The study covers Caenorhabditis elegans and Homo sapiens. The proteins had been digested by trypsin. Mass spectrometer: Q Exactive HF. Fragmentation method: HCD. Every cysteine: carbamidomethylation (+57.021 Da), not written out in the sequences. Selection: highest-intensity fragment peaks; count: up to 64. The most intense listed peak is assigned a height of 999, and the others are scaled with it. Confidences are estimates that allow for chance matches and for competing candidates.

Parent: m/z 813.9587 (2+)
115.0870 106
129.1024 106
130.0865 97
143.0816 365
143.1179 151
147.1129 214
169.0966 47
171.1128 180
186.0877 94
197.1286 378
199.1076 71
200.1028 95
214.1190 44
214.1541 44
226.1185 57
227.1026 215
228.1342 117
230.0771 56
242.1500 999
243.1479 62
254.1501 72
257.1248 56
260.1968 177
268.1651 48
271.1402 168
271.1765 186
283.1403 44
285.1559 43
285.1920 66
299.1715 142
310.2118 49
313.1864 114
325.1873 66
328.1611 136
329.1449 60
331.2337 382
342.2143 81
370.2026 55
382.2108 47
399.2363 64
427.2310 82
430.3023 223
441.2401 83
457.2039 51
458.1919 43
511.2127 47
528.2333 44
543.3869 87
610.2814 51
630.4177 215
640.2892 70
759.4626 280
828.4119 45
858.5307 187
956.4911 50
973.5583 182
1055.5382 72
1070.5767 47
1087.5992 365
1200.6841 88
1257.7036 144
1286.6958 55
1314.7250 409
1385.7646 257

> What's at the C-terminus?
It is lysine (K).

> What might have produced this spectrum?
AAVAGGLNDVESLVALK [99%]

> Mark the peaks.
115.0870,a2
129.1024,y1-H2O
130.0865,y1-NH3
143.0816,b2
143.1179,int AV-CO
147.1129,y1
171.1128,int AV
186.0877,int AGG
214.1541,a3
228.1342,int LN
230.0771,int ND
242.1500,b3
260.1968,y2
285.1559,int GLN
285.1920,a4
299.1715,int AVAG
313.1864,b4
329.1449,int NDV
331.2337,y3
399.2363,a6
427.2310,b6
430.3023,y4
458.1919,int NDVE
543.3869,y5
630.4177,y6
759.4626,y7
858.5307,y8
973.5583,y9
1070.5767,y10-NH3
1087.5992,y10
1200.6841,y11
1257.7036,y12
1314.7250,y13
1385.7646,y14

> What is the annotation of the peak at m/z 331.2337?
The ion y3 gives the peak at m/z 331.2337; it corresponds to the last 3 residues (ALK), charge 1+.

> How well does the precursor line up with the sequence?
The m/z should be 813.9567 in theory, so the error is +2.5 ppm.